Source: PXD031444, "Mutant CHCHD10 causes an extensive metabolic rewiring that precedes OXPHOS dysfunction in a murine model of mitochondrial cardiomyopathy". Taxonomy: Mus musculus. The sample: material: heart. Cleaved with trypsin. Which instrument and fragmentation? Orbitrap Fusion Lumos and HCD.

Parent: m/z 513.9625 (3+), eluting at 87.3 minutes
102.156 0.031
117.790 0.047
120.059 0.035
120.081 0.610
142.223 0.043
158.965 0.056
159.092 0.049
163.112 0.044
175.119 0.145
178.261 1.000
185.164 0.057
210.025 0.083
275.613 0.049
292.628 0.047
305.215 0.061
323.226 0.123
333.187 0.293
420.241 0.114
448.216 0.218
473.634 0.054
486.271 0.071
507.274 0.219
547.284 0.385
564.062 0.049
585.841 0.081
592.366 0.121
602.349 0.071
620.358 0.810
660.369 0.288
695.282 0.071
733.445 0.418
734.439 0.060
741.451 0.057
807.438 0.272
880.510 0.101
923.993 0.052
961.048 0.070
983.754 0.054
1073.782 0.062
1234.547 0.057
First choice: (tmtpro)-DSLIFLVDASR (prob. 99%)
Molecular formula: C63[13C]7H115N15[15N]2O21; Calculated mass: 1538.8629 Da; Precursor mass error: +1.8 ppm; Backbone bonds with an ion: 9 of 10; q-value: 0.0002; From protein: X-ray repair cross-complementing protein 6 (Xrcc6, P23475); Residues: 34-44; Precursor neutral mass: 1538.866 Da; Order not shown by the fragments: A9-S10
Peak assignments: 175.119 -> y(1) +R; 333.187 -> y(3) +AS; 448.216 -> y(4) +D; 547.284 -> y(5) +V; 660.369 -> y(6) +L; 807.438 -> y(7) +F; 420.241 -> b(1) +(tmtpro)-D; 507.274 -> b(2) +S; 620.358 -> b(3) +L; 733.445 -> b(4) +I; 880.510 -> b(5) +F; 602.349 -> b(3)-H2O; 592.366 -> a(3); 120.081 -> imm. F; 305.215 -> cleaved tag